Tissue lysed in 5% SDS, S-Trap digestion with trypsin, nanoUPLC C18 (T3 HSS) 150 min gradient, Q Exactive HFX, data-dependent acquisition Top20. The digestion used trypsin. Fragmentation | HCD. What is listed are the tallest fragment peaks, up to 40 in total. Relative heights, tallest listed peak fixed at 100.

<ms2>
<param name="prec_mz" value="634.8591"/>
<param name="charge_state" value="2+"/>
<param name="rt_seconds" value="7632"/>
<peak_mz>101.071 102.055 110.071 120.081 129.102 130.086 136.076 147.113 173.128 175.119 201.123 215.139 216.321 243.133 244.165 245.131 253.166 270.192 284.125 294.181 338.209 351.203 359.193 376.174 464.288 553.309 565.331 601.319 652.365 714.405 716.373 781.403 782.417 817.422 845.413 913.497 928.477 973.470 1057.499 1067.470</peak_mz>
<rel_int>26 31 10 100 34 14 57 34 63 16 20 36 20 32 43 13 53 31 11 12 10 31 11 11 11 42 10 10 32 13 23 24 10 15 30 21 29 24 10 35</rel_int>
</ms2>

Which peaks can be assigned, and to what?
147.113 is y1 +K; 244.165 is y2 +P; 359.193 is y3 +D; 601.319 is y5 +EL; 714.405 is y6 +L; 913.497 is y8 +AQ; 243.133 is b2 +EL; 129.102 is y1-H2O; 130.086 is y1-NH3; 338.209 is b3-H2O; 102.055 is a1; 215.139 is a2; 101.071 is imm(Q)

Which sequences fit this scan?
ELIAQLELDPK
Posterior probability: 0.99
Likely interfering peptide: IRPGEYEQFESTIGFK (3+, m/z 634.32): 270.192 is b2; 294.181 is y2; 351.203 is y3; 464.288 is y4; 553.309 is b5; 565.331 is y5; 652.365 is y6; 716.373 is b6; 845.413 is b7; 928.477 is y8; 973.470 is b8